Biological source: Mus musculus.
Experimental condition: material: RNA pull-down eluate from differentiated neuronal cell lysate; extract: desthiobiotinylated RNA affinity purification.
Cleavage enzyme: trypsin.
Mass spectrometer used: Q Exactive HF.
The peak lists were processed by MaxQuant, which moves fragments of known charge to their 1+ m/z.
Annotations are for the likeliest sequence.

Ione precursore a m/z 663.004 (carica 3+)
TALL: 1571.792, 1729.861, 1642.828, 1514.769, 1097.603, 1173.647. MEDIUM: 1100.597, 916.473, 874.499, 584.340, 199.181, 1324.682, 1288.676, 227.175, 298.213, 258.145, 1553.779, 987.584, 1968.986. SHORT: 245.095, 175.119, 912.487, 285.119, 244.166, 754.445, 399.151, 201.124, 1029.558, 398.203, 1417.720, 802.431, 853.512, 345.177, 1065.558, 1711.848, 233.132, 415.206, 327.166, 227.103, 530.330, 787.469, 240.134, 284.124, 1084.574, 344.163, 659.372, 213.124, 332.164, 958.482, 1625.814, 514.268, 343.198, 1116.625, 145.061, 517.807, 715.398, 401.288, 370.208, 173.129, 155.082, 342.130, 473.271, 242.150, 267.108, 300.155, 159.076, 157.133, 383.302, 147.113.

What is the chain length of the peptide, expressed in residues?
19 residues in total.

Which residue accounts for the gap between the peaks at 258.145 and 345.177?
A residue mass of 87.032, that of serine (S), matches the observed gap of 87.032.

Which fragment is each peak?
ion	m/z
b2+	145.061
internal GP	155.082
internal SA	159.076
internal LS-CO	173.129
y1+	175.119
internal LI-CO	199.181
internal LS	201.124
internal PE	227.103
internal LI	227.175
b3-H2O+	240.134
b3+	258.145
internal GPE	284.124
internal GEL	300.155
b4-H2O+	327.166
internal PEN[Deamidated]	342.130
b4+	345.177
b5-H2O+	398.203
internal GPEN[Deamidated]	399.151
y3+	401.288
y4+	530.330
y5+	659.372
y6+	787.469
y7+	874.499
y8+	987.584
y9+	1116.625
y10+	1173.647
y11+	1288.676
y12+	1417.720
y13+	1514.769
y14-H2O+	1553.779
y14+	1571.792
y15-NH3+	1625.814
y15+	1642.828
y16-H2O+	1711.848
y16+	1729.861

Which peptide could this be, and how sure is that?
1) SGLSAGPEN[Deamidated]GELSKEELIR, probability 99%

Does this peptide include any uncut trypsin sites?
The number of missed sites is 1: after K14.

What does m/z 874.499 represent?
mz=874.499; ion=y7+; description=the last 7 residues (SKEELIR), charge 1+

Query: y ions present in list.
y1, y3, y4, y5, y6, y7, y8, y9, y10, y11, y12, y13, y14, y15 and y16.